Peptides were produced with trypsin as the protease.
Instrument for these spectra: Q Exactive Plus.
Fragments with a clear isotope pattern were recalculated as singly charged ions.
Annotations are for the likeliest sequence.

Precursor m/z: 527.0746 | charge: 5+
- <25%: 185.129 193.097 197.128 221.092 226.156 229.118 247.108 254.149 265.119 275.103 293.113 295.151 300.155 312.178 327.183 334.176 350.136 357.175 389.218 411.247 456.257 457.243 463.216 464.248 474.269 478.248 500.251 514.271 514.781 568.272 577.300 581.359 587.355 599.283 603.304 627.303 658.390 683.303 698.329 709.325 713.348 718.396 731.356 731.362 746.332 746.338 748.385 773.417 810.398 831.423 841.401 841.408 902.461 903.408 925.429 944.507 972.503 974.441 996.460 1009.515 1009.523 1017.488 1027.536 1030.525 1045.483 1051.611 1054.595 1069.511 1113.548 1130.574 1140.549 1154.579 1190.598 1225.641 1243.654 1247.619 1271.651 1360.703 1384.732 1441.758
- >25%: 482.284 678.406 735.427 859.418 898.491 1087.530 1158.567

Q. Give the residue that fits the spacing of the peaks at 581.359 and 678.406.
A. The peaks are 97.047 apart, matching proline (P) with residue mass 97.053.

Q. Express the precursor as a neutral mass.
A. 2630.337 Da. Working: subtract the proton mass 1.00728 from the m/z, then multiply by 5.

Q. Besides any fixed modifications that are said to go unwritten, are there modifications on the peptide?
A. No.

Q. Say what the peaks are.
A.
ion	m/z
y2 +HR	312.18
y3 +V	411.25
y4 +A	482.28
y5 +V	581.36
y6 +P	678.41
y7 +G	735.43
y8 +Y	898.49
y9 +E	1027.54
y9 2+	514.27
y10 +Y	1190.60
y11 +G	1247.62
y12 +L	1360.70
b2 +IA	185.13
b6	603.30
b7 +Q	731.36
b8 +Q	859.42
b9 +I	972.50
b10 +D	1087.53
b11 +A	1158.57
b12 +I	1271.65
b13 +L	1384.73
b14 +G	1441.76
y2-NH3	295.15
y7-NH3	718.40
y9-H2O	1009.52
b7-H2O	713.35
b7-H2O 2+	357.18
b8-H2O	841.41
b10-H2O	1069.51
b11-H2O	1140.55
b19-NH3 2+	1017.49
a8	831.42
a9	944.51
a11	1130.57
a12	1243.65
internal GY-CO	193.10
internal PV	197.13
internal GY	221.09
internal ID	229.12
internal GPV	254.15
internal YE-CO	265.12
internal YE-H2O	275.10
internal YE	293.11
internal IDA	300.16
internal LGY	334.18
internal GYE	350.14
internal SQQI	457.24
internal LGYE	463.22

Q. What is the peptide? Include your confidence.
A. IAGHHSQQIDAILGYEYGPVAVHR
How sure: near certain, 99%